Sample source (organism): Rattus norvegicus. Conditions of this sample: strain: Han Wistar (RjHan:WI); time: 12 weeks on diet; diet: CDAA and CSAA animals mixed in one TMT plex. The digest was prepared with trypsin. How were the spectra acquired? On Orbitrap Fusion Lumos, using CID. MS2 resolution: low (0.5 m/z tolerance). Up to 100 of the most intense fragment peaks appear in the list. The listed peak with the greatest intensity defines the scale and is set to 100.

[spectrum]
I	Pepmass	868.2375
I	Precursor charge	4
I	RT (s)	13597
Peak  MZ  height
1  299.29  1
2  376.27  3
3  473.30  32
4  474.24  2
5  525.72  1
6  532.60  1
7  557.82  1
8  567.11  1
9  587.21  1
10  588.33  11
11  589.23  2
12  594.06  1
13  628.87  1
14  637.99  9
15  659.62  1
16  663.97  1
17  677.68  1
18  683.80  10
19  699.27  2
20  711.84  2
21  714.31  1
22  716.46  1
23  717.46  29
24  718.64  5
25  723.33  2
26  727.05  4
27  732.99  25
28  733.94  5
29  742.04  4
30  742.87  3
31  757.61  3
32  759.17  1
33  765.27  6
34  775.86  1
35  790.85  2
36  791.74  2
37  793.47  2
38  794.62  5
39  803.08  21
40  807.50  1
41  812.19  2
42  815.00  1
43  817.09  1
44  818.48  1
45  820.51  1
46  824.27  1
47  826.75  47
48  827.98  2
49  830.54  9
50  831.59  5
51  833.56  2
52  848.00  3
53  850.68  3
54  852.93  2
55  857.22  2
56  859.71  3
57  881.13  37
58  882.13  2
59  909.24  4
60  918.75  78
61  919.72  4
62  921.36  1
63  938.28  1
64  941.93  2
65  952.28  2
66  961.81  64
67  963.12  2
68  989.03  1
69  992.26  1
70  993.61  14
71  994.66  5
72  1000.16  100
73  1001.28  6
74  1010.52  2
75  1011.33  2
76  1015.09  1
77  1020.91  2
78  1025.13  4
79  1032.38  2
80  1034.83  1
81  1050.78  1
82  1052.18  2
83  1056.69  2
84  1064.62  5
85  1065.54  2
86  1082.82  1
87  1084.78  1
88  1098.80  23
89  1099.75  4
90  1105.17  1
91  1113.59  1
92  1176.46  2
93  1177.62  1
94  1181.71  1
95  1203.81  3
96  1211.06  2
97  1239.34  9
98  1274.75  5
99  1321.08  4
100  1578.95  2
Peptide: [+229.1629]-VVSMDK[+229.1629]NLHPLNELFPLAYIEDPK[+229.1629]
Certainty: 99%
Formula: C152[13C]12H260N33[15N]3O43S | Bonds covered: 10 of 23 | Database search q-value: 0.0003 | Precursor neutral mass: 3468.921 Da
Interpreted peaks: 376.27 is y1; 473.30 is y2; 474.24 is y2 iso1; 588.33 is y3; 589.23 is y3 iso1; 637.99 is y9^2+; 683.80 is b14^3+; 717.46 is y4; 718.64 is y4 iso1; 732.99 is b15^3+ or b9-H2O^2+; 742.04 is b9^2+; 803.08 is b17^3+; 826.75 is b18^3+; 830.54 is y5; 831.59 is y5 iso1; 881.13 is b19^3+; 918.75 is b20^3+; 961.81 is b21^3+; 993.61 is y6; 1000.16 is b22^3+; 1025.13 is b14^2+; 1064.62 is y7; 1065.54 is y7 iso1; 1098.80 is b15^2+; 1203.81 is b17^2+; 1239.34 is b18^2+; 1274.75 is y9